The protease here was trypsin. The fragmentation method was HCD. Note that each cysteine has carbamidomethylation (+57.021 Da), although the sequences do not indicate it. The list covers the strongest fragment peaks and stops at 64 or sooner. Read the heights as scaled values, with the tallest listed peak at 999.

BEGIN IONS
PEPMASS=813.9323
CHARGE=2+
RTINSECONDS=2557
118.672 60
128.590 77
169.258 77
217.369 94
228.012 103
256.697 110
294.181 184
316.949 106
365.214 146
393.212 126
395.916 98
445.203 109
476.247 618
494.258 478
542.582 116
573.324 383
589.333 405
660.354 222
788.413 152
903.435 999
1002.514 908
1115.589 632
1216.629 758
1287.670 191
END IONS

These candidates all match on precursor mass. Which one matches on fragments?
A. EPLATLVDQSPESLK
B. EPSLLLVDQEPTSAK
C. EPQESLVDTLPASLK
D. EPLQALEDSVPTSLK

A
Compare the matched b and y ions: 8 for A, 0 for B, 0 for C and 1 for D.

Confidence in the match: very high, 99%
Interpreted peaks: 393.212 = b4-18, 494.258 = b5-18, 573.324 = y5, 660.354 = y6, 788.413 = y7, 903.435 = y8, 1002.514 = y9, 1115.589 = y10, 1216.629 = y11, 1287.670 = y12